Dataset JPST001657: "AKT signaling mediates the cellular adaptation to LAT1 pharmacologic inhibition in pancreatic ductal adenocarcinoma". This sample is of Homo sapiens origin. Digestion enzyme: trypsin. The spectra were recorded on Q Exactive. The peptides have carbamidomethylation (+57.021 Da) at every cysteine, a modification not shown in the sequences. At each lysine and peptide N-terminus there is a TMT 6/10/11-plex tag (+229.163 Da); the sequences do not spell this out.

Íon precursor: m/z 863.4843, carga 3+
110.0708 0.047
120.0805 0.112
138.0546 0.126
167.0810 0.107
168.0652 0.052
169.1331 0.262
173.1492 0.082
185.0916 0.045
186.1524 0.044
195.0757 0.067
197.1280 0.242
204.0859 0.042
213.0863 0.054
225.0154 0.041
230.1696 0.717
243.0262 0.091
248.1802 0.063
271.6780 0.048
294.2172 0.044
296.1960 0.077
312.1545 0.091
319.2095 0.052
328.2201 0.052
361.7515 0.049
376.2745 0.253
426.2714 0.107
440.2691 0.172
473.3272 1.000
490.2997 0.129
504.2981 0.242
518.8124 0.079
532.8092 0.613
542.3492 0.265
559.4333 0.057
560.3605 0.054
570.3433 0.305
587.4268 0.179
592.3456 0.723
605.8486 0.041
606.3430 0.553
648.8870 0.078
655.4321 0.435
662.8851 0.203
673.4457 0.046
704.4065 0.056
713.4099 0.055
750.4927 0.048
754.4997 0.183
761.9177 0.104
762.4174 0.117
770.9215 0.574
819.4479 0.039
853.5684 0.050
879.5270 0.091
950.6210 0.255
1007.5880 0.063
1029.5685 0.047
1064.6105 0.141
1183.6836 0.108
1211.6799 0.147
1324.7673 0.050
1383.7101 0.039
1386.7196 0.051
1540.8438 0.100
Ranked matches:
  KYEQGFITDPVVLS[Phospho]PK 99%
Modifications: phosphorylation on S14; Elemental formula: C109[13C]12H194N22[15N]3O34P; Calculated monoisotopic mass: 2587.4271 Da; Intensity explained: 76%; Backbone bonds with an ion: 12 of 15; Source protein: Inosine-5'-monophosphate dehydrogenase 2 (IMPDH2, P12268); Residues: 109-124; Taxon: Homo sapiens; Order not shown by the fragments: V11-S14
Labelled peaks:
110.0708 0.047 n/a
120.0805 0.112 imm. F
138.0546 0.126 n/a
167.0810 0.107 n/a
168.0652 0.052 n/a
169.1331 0.262 internal-PV-CO
173.1492 0.082 n/a
185.0916 0.045 internal-DP-CO
186.1524 0.044 n/a
195.0757 0.067 n/a
197.1280 0.242 internal-PV
204.0859 0.042 n/a
213.0863 0.054 internal-DP
225.0154 0.041 n/a
230.1696 0.717 intact tag
243.0262 0.091 n/a
248.1802 0.063 n/a
271.6780 0.048 y3-H3PO4 2+
294.2172 0.044 b1 2+
296.1960 0.077 internal-PVV
312.1545 0.091 y3-NH3 2+
319.2095 0.052 n/a
328.2201 0.052 y4-H3PO4 2+
361.7515 0.049 n/a
376.2745 0.253 y1
426.2714 0.107 n/a
440.2691 0.172 b3 2+
473.3272 1.000 y2
490.2997 0.129 n/a
504.2981 0.242 b4 2+
518.8124 0.079 n/a
532.8092 0.613 b5 2+
542.3492 0.265 y3-H3PO4
559.4333 0.057 a1
560.3605 0.054 n/a
570.3433 0.305 n/a
587.4268 0.179 b1
592.3456 0.723 n/a
605.8486 0.041 n/a
606.3430 0.553 b6 2+
648.8870 0.078 n/a
655.4321 0.435 y4-H3PO4
662.8851 0.203 b7 2+
673.4457 0.046 n/a
704.4065 0.056 b8-H2O 2+
713.4099 0.055 b8 2+
750.4927 0.048 b2
754.4997 0.183 y5-H3PO4
761.9177 0.104 b9-H2O 2+
762.4174 0.117 b9-H2O 2+ isotope
770.9215 0.574 b9 2+
819.4479 0.039 b10 2+
853.5684 0.050 y6-H3PO4
879.5270 0.091 b3
950.6210 0.255 y7-H3PO4
1007.5880 0.063 b4
1029.5685 0.047 n/a
1064.6105 0.141 b5
1183.6836 0.108 a6
1211.6799 0.147 b6
1324.7673 0.050 b7
1383.7101 0.039 n/a
1386.7196 0.051 n/a
1540.8438 0.100 b9